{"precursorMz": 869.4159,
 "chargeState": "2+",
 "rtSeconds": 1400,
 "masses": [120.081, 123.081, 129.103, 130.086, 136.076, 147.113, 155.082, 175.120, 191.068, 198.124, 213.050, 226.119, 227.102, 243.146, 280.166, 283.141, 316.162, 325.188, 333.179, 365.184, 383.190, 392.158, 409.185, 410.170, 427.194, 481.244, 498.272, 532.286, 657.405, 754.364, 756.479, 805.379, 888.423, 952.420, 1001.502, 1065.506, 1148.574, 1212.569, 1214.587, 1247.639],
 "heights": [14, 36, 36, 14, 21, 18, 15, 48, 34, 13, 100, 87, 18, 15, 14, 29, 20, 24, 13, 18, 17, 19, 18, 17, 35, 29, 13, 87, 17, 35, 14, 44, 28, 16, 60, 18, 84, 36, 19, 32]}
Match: SGGPQVFLM(+15.99)SADGSNVR
Match probability: 90%
Chemical formula: C72H116N22O26S
Theoretical neutral mass: 1736.8152 Da
Precursor mass error: +1.2 ppm
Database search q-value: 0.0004
Protein match: Protein TolB (tolB, A0A0K2GGW8)
Residues: 319-335
Taxon: Nitrospira moscoviensis
Peaks accounted for:
- 532.286: y5
- 1148.574: y11-CH4SO
- 1001.502: y10-CH4SO
- 175.120: y1
- 805.379: y8
- 1212.569: y11
- 427.194: b5
- 1247.639: y12-CH4SO
- 283.141: int GPQ
- 888.423: y9-CH4SO
- 325.188: int PQV
- 1065.506: y10
- 409.185: b5-H2O
- 410.170: b5-NH3
- 952.420: y9
- 120.081: immonium F

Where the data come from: organism=Nitrospira moscoviensis. Sample details: strain: M-1; genome: NZ_CP011801.1; material: cells; medium: NOB mineral salts medium with nitrite; setting: membrane bioreactor, steady state; extract: membrane protein fraction (DDM solubilised). The peptides come from proteins digested with trypsin. The data come from Q Exactive.